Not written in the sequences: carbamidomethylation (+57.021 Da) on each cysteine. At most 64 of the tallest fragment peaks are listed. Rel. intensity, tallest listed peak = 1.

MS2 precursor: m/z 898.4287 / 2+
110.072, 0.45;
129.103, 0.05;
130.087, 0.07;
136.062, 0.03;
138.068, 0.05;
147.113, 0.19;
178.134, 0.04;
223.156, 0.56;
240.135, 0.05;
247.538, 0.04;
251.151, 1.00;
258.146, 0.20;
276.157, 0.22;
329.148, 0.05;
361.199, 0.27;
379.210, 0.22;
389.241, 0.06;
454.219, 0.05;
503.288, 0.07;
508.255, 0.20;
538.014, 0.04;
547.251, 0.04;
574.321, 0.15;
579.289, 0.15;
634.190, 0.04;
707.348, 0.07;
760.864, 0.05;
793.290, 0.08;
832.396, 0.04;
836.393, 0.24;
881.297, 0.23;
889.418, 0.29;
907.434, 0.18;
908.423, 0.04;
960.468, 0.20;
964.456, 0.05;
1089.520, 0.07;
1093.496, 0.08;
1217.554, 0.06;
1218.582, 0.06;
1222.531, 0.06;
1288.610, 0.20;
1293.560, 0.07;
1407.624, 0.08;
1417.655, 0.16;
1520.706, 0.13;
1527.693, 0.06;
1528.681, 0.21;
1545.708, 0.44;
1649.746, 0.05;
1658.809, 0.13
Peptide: HLQEAQEAGEEANIEK
Confidence in the match: 0.99
Could also be: n/a
Modified residues: none | Calculated monoisotopic mass: 1794.8384 Da | Intensity explained: 91% | Backbone bonds with an ion: 15 of 15 | Taxon: Gallus gallus | Stretches of unproven order: none
What each peak is:
m/z 147.11: y(1)
m/z 276.16: y(2)
m/z 389.24: y(3)
m/z 503.29: y(4)
m/z 574.32: y(5)
m/z 832.40: y(7)
m/z 889.42: y(8)
m/z 960.47: y(9)
m/z 1089.52: y(10)
m/z 1217.55: y(11)
m/z 1288.61: y(12)
m/z 1417.66: y(13)
m/z 1545.71: y(14)
m/z 1658.81: y(15)
m/z 251.15: b(2)
m/z 379.21: b(3)
m/z 508.26: b(4)
m/z 579.29: b(5)
m/z 707.35: b(6)
m/z 836.39: b(7)
m/z 907.43: b(8)
m/z 454.22: b(8)++
m/z 964.46: b(9)
m/z 1093.50: b(10)
m/z 547.25: b(10)++
m/z 1222.53: b(11)
m/z 1293.56: b(12)
m/z 1407.62: b(13)
m/z 1520.71: b(14)
m/z 760.86: b(14)++
m/z 1649.75: b(15)
m/z 129.10: y(1)-H2O
m/z 130.09: y(1)-NH3
m/z 258.15: y(2)-H2O
m/z 1527.69: y(14)-H2O
m/z 1528.68: y(14)-NH3
m/z 361.20: b(3)-H2O
m/z 223.16: a(2)
m/z 329.15: internal-QEA
m/z 110.07: immonium H

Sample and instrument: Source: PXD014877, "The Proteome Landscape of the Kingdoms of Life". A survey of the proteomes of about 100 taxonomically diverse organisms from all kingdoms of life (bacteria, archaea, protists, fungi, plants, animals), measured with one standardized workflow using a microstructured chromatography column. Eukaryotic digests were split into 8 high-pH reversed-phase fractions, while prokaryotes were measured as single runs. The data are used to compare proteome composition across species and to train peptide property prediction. Experimental condition: organism: Gallus gallus; fraction: high-pH fraction 7. Proteins were cut into peptides with trypsin. Acquisition: HCD on Q Exactive.